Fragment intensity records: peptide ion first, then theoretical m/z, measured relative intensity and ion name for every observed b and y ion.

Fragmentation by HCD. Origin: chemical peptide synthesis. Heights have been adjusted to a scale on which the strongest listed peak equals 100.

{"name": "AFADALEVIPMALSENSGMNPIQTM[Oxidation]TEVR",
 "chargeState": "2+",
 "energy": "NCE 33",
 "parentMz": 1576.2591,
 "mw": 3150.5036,
 "peak_list": [[175.119,34.6,"y1"],[274.187,39.4,"y2"],[290.150,19.2,"b3"],[405.177,43.5,"b4"],[476.214,40.2,"b5"],[589.298,53.7,"b6"],[718.341,100.0,"b7"],[752.361,50.4,"y6"],[817.409,70.6,"b8"],[1027.546,30.7,"b10"],[1090.556,83.5,"y9"],[1204.599,59.7,"y10"]]}

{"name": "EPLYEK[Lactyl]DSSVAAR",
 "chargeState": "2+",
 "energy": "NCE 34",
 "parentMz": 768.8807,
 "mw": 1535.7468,
 "peak_list": [[175.119,42.7,"y1"],[227.103,11.5,"b2"],[246.156,13.8,"y2"],[317.193,27.9,"y3"],[340.187,6.2,"b3"],[416.262,14.2,"y4"],[503.250,8.3,"b4"],[503.294,19.3,"y5"],[590.326,59.7,"y6"],[705.353,71.2,"y7"],[905.469,96.4,"y8"],[1034.511,100.0,"y9"],[1197.575,62.0,"y10"],[1310.659,23.6,"y11"]]}

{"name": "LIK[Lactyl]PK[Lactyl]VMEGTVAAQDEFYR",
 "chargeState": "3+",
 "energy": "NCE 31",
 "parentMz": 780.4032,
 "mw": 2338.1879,
 "peak_list": [[175.119,50.6,"y1"],[227.175,13.2,"b2"],[338.182,21.8,"y2"],[362.734,19.4,"b5++"],[412.268,5.1,"b6++"],[427.292,41.0,"b3"],[477.788,4.1,"b7++"],[485.251,11.6,"y3"],[524.344,0.3,"b4"],[542.310,9.0,"b8++"],[549.764,2.1,"y9++"],[614.293,23.6,"y4"],[621.344,4.5,"b10++"],[724.460,9.4,"b5"],[729.320,26.6,"y5"],[805.945,3.0,"b14++"],[823.529,36.8,"b6"],[857.379,42.6,"y6"],[928.416,75.9,"y7"],[954.569,11.0,"b7"],[956.959,1.7,"y16++"],[999.453,100.0,"y8"],[1001.514,1.5,"b17++"],[1083.612,2.6,"b8"],[1098.521,13.4,"y9"],[1113.559,1.0,"y18++"],[1199.569,5.7,"y10"],[1241.681,3.6,"b10"],[1256.591,3.4,"y11"],[1385.633,10.3,"y12"],[1615.742,0.9,"y14"]]}

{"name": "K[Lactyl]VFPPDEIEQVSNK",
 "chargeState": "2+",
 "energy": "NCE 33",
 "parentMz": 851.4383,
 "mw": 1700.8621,
 "peak_list": [[147.113,25.0,"y1"],[300.192,42.7,"b2"],[348.188,14.0,"y3"],[447.256,33.7,"y4"],[447.260,33.7,"b3"],[628.312,74.4,"y11++"],[628.314,74.4,"b10++"],[704.357,15.5,"y6"],[946.484,27.1,"y8"],[1158.564,89.6,"y10"],[1255.616,100.0,"y11"],[1255.620,100.0,"b10"],[1402.685,37.5,"y12"]]}

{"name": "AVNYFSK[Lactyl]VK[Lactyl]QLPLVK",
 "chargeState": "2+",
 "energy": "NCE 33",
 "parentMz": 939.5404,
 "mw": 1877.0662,
 "peak_list": [[147.113,34.3,"y1"],[171.113,29.0,"b2"],[246.181,15.2,"y2"],[285.156,68.4,"b3"],[456.318,100.0,"y4"],[569.402,16.5,"y5"],[697.461,15.2,"y6"],[897.577,28.9,"y7"],[996.645,23.6,"y8"],[1283.793,32.6,"y10"],[1430.862,13.7,"y11"]]}

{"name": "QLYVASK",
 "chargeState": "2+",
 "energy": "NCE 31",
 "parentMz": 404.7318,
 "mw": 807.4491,
 "peak_list": [[147.113,26.0,"y1"],[234.145,24.1,"y2"],[242.150,4.6,"b2"],[284.160,5.9,"y5++"],[305.182,37.6,"y3"],[340.703,0.8,"y6++"],[404.250,84.7,"y4"],[405.213,100.0,"b3"],[504.282,0.8,"b4"],[567.314,30.1,"y5"],[575.319,0.5,"b5"],[662.351,2.1,"b6"],[680.398,4.0,"y6"]]}

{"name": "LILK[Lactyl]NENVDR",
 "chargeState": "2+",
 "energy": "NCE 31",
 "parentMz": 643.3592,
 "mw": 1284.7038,
 "peak_list": [[175.119,60.2,"y1"],[227.175,80.5,"b2"],[290.146,8.4,"y2"],[340.259,7.0,"b3"],[389.214,6.9,"y3"],[449.256,1.5,"b7++"],[473.733,11.7,"y7++"],[503.257,31.7,"y4"],[530.275,23.2,"y8++"],[540.376,1.7,"b4"],[632.300,16.2,"y5"],[746.343,95.7,"y6"],[783.461,1.2,"b6"],[946.459,69.9,"y7"],[996.572,2.1,"b8"],[1059.543,100.0,"y8"],[1172.627,7.7,"y9"]]}

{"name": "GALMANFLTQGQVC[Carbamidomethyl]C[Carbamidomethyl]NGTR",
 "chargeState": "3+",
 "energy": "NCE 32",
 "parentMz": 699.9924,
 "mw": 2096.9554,
 "peak_list": [[129.066,23.6,"b2"],[175.119,98.8,"y1"],[242.150,89.5,"b3"],[276.167,2.2,"y2"],[304.134,7.5,"y5++"],[384.150,24.0,"y6++"],[447.231,24.1,"y4"],[526.224,5.8,"y9++"],[607.262,34.7,"y5"],[697.319,1.7,"y12++"],[705.339,0.8,"b7"],[767.292,100.0,"y6"],[818.423,4.5,"b8"],[866.361,47.0,"y7"],[919.471,5.0,"b9"],[928.914,2.2,"y16++"],[994.419,10.9,"y8"],[1047.529,2.7,"b10"],[1051.441,28.7,"y9"],[1179.499,17.3,"y10"],[1280.547,22.8,"y11"],[1393.631,0.7,"y12"]]}

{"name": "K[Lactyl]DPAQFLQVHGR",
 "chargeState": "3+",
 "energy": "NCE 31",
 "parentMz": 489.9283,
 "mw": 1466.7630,
 "peak_list": [[175.119,95.5,"y1"],[185.103,31.2,"y3++"],[232.140,51.3,"y2"],[234.638,3.9,"y4++"],[242.624,1.2,"b4++"],[298.667,1.2,"y5++"],[306.653,2.6,"b5++"],[316.150,100.0,"b2"],[369.199,74.4,"y3"],[413.203,11.9,"b3"],[428.743,11.2,"y7++"],[436.729,14.4,"b7++"],[468.268,78.5,"y4"],[484.240,43.6,"b4"],[492.772,9.3,"y8++"],[528.291,37.8,"y9++"],[576.817,90.8,"y10++"],[596.326,93.9,"y5"],[612.299,28.1,"b5"],[647.333,15.4,"b11++"],[709.410,45.1,"y6"],[759.367,38.8,"b6"],[856.479,50.7,"y7"],[872.451,7.0,"b7"],[984.537,22.3,"y8"],[1055.574,10.0,"y9"]]}

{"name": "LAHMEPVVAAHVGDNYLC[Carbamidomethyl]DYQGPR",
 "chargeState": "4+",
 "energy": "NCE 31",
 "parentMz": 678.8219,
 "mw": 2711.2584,
 "peak_list": [[136.589,1.5,"y2++"],[165.100,3.3,"y3++"],[175.119,17.5,"y1"],[185.128,0.5,"b2"],[272.172,12.1,"y2"],[322.187,30.4,"b3"],[329.193,31.0,"y3"],[368.175,4.4,"y6++"],[386.203,0.9,"b11+++"],[389.699,4.0,"b7++"],[439.234,2.1,"b8++"],[448.190,13.9,"y7++"],[453.228,20.4,"b4"],[457.252,21.7,"y4"],[474.752,1.4,"b9++"],[504.732,0.2,"y8++"],[510.271,0.4,"b10++"],[578.800,12.5,"b11++"],[582.270,27.5,"b5"],[586.264,1.2,"y9++"],[620.315,33.9,"y5"],[628.334,6.2,"b12++"],[656.845,1.5,"b13++"],[678.655,3.6,"y18+++"],[714.359,10.1,"b14++"],[735.342,42.9,"y6"],[771.380,48.2,"b15++"],[778.392,6.4,"b7"],[778.844,1.3,"y13++"],[795.365,1.5,"b21+++"],[843.386,1.2,"y22+++"],[852.912,36.8,"b16++"],[877.460,3.5,"b8"],[895.373,100.0,"y7"],[909.454,4.8,"b17++"],[948.497,1.6,"b9"],[1008.457,13.6,"y8"],[1019.534,4.2,"b10"],[1046.983,1.3,"b19++"],[1156.593,2.8,"b11"],[1171.520,0.5,"y9"]]}

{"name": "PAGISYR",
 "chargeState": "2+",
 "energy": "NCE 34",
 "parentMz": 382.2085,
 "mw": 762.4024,
 "peak_list": [[169.097,1.2,"b2"],[175.119,100.0,"y1"],[226.119,95.7,"b3"],[339.203,28.3,"b4"],[595.320,1.2,"y5"],[666.357,1.6,"y6"]]}

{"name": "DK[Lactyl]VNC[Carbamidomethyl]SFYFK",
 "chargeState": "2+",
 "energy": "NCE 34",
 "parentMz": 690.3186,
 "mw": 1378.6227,
 "peak_list": [[147.113,28.3,"y1"],[294.181,30.4,"y2"],[316.150,100.0,"b2"],[415.219,16.1,"b3"],[457.245,32.3,"y3"],[604.313,14.7,"y4"],[691.345,19.5,"y5"]]}

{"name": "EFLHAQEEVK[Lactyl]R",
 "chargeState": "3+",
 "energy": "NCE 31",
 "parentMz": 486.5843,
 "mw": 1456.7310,
 "peak_list": [[175.119,92.1,"y1"],[188.121,3.1,"y2++"],[237.655,14.3,"y3++"],[277.118,1.7,"b2"],[302.177,2.5,"y4++"],[363.682,1.0,"b6++"],[375.235,88.6,"y2"],[390.202,0.3,"b3"],[474.303,100.0,"y3"],[492.725,0.2,"b8++"],[534.775,23.8,"y8++"],[591.317,7.6,"y9++"],[603.346,59.4,"y4"],[642.317,0.1,"b10++"],[664.852,2.0,"y10++"],[726.357,2.5,"b6"],[732.389,42.0,"y5"],[855.400,3.6,"b7"],[860.447,7.9,"y6"],[931.484,12.4,"y7"],[984.442,1.1,"b8"],[1068.543,1.8,"y8"]]}

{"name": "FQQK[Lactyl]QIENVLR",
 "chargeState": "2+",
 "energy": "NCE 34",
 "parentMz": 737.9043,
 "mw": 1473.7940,
 "peak_list": [[175.119,37.3,"y1"],[276.134,57.7,"b2"],[288.203,18.3,"y2"],[387.271,8.3,"y3"],[404.193,14.9,"b3"],[501.314,33.9,"y4"],[604.309,10.0,"b4"],[630.357,53.8,"y5"],[664.370,1.7,"y10++"],[732.367,2.1,"b5"],[743.441,60.5,"y6"],[871.500,85.4,"y7"],[1071.616,87.9,"y8"],[1187.605,2.4,"b9"],[1199.674,100.0,"y9"]]}